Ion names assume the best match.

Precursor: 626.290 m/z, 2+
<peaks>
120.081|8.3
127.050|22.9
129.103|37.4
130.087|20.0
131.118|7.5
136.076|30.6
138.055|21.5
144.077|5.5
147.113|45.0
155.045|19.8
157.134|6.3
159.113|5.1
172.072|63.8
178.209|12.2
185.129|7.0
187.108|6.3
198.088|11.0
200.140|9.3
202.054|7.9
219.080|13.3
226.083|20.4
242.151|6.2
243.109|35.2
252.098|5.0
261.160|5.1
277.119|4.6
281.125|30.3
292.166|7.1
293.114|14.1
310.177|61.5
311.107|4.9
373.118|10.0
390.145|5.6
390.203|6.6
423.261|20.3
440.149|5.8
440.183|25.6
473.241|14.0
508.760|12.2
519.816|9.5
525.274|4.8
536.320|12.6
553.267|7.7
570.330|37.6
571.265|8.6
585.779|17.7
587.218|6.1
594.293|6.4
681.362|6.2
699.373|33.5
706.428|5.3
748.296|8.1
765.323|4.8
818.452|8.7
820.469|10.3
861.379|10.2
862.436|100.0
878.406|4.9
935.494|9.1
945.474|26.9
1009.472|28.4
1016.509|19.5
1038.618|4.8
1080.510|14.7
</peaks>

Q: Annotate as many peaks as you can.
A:
* 147.113 = y1 +K
* 310.177 = y2 +Y
* 423.261 = y3 +L
* 570.330 = y4 +F
* 699.373 = y5 +E
* 862.436 = y6 +Y
* 1009.472 = y7 +M[Oxidation]
* 1080.510 = y8 +A
* 172.072 = b2 +GN
* 243.109 = b3 +A
* 390.145 = b4 +M[Oxidation]
* 129.103 = y1-H2O
* 130.087 = y1-NH3
* 292.166 = y2-H2O
* 681.362 = y5-H2O
* 945.474 = y7-CH4SO
* 1016.509 = y8-CH4SO
* 155.045 = b2-NH3
* 226.083 = b3-NH3
* 373.118 = b4-NH3
* 765.323 = b7-CH4SO
* 878.406 = b8-CH4SO
* 144.077 = a2
* 594.293 = parent-CH4SO++
* 219.080 = int(AM[Oxidation])
* 261.160 = int(FL)
* 277.119 = int(EF)
* 293.114 = int(YE)
* 311.107 = int(M[Oxidation]Y)
* 390.203 = int(EFL)
* 440.149 = int(M[Oxidation]YE)
* 440.183 = int(YEF)
* 553.267 = int(YEFL)
* 587.218 = int(M[Oxidation]YEF)
* 120.081 = imm(F)
* 136.076 = imm(Y)

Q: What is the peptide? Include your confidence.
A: GNAM[Oxidation]YEFLYK
ID confidence: 99%
Could also be: none close

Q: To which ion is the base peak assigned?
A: m/z 862.436 is y6: the last 6 residues (YEFLYK), charge 1+.

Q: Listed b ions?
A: b2, b3 and b4.

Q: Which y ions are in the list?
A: y1, y2, y3, y4, y5, y6, y7 and y8.